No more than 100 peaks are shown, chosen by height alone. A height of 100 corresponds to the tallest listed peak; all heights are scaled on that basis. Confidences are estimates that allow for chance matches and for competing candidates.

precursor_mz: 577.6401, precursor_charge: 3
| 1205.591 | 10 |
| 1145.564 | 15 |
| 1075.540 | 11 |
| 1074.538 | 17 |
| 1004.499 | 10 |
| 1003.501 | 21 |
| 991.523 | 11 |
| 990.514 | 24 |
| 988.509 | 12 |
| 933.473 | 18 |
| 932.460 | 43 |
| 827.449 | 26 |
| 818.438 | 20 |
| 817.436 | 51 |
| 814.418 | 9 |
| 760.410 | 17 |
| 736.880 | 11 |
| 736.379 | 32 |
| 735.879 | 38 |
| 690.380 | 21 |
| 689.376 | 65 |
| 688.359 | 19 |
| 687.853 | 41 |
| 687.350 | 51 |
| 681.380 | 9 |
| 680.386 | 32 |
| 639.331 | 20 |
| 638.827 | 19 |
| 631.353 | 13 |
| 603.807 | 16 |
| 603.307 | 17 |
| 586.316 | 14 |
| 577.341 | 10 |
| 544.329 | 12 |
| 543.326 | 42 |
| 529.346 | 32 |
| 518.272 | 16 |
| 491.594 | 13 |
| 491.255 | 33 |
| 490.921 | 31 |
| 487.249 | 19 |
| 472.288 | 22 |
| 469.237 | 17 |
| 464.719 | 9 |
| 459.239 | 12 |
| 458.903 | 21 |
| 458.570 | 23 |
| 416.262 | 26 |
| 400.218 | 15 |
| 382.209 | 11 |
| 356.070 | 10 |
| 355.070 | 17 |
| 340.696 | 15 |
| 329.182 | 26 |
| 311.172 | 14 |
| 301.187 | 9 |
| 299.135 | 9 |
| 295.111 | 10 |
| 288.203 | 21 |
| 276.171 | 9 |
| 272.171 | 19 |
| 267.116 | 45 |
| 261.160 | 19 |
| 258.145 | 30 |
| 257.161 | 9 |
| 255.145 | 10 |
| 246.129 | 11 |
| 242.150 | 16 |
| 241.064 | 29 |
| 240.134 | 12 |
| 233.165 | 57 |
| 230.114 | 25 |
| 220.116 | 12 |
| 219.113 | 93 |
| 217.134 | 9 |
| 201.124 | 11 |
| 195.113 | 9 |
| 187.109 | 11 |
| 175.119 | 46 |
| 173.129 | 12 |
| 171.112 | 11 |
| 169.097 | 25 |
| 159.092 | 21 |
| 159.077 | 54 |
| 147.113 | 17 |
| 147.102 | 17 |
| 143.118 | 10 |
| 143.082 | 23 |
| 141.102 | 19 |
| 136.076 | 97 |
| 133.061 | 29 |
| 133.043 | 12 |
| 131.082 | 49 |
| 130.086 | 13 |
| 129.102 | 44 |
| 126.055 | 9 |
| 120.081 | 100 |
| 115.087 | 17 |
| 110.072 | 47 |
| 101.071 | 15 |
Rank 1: IFPPASQYFHASLPR
Conf.: 99%
Mass error: +2.6 ppm; Share of listed intensity explained: 43%; Protein match: Deleted in lung and esophageal cancer protein 1 Ig-like domain-containing protein (CHLRE_06g296850v5, A0A2K3DQM4); Residues the ladder does not order: I1-F2, S6-Q7, S12-L13
Labelled peaks: imm Q (101.071), imm H (110.072), imm F (120.081), imm Y (136.076), y1 (175.119), a2 (233.165), y2-NH3 (255.145), b2 (261.160), y2 (272.171), y6²⁺ (340.696), y12³⁺ (458.570), y12³⁺ isotope (458.903), y12³⁺ 2nd isotope (459.239), y4 (472.288), y8-NH3²⁺ (487.249), y13³⁺ (490.921), y13³⁺ isotope (491.255), y13³⁺ 2nd isotope (491.594), y5 (543.326), y5 isotope (544.329), y10²⁺ (603.307), y10²⁺ isotope (603.807), y11²⁺ (638.827), y11²⁺ isotope (639.331), y6 (680.386), y12²⁺ (687.350), y12²⁺ isotope (687.853), y12²⁺ 2nd isotope (688.359), y13²⁺ (735.879), y13²⁺ isotope (736.379), y13²⁺ 2nd isotope (736.880), y7 (827.449), y8 (990.514), y8 isotope (991.523)
Further peaks fit a co-eluting peptide: SAVSAAVAAADGAC(+57.02)LQLR, 3+, precursor 577.63. Ions: b2 (159.077), b3 (258.145), y2 (288.203), y3 (416.262), y4 (529.346), b7 (586.316), y5 (689.376), y6 (760.410), y7 (817.436), y8 (932.460), y9 (1003.501), y10 (1074.538)

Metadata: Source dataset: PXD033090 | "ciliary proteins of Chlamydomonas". The sample material stems from Chlamydomonas reinhardtii. Experimental condition: strain: 21gr (CC-1690, mt+); genotype: wild type; material: cilia. Proteolysis was carried out with trypsin. Instrument and fragmentation method: Q Exactive HF, HCD.